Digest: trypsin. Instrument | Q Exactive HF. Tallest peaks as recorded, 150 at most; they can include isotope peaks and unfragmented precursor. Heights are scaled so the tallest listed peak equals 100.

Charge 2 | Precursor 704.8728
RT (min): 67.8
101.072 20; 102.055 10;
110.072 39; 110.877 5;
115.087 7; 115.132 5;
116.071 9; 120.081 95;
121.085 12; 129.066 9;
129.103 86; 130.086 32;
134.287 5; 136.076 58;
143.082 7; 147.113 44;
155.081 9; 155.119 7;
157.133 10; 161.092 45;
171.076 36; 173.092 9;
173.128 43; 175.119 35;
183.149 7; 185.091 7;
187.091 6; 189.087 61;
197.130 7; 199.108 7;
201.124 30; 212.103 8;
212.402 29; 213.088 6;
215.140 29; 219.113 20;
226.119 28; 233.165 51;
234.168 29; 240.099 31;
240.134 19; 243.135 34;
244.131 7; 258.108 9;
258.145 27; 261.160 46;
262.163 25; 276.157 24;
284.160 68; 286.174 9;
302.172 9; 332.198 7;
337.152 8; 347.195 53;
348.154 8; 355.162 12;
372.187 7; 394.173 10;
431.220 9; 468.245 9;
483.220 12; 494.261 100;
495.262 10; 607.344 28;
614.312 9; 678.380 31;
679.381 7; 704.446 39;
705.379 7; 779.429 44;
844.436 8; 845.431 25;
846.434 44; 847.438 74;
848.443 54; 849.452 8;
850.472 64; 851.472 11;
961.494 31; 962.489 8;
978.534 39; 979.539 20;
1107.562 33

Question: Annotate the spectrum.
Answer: Q immonium (101.072), E immonium (102.055), F immonium (120.081), F immonium 13C (121.085), y1-H2O (129.103), y1-NH3 (130.086), y1 (147.113), int(AT-H2O) (155.081), a2 (161.092), b2-H2O (171.076), int(AT) (173.092), int(SL-CO) (173.128), b2 (189.087), int(SL) (201.124), int(LE-CO) (215.140), int(FA) (219.113), int(ATA-H2O) (226.119), int(IF-CO) (233.165), int(EQ-H2O) (240.099), int(LE) (243.135), int(ATA) (244.131), int(EQ) (258.108), y2-H2O (258.145), int(IF) (261.160), y2 (276.157), b3-H2O (284.160), int(TAI) (286.174), b3 (302.172), int(AIF) (332.198), y3 (347.195), int(FAE) (348.154), int(QATA) (372.187), b4 (431.220), y4 (494.261), y4 13C (495.262), y5 (607.344), y6 (678.380), y6 13C (679.381), y7 (779.429), y8 (850.472), y8 13C (851.472), y9-NH3 (961.494), y9-NH3 13C (962.489), y9 (978.534), y9 13C (979.539), y10 (1107.562)

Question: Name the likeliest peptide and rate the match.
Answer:
1) TSLEQATAIFAEK	0.99

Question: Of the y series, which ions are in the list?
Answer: y1, y2, y3, y4, y5, y6, y7, y8, y9 and y10.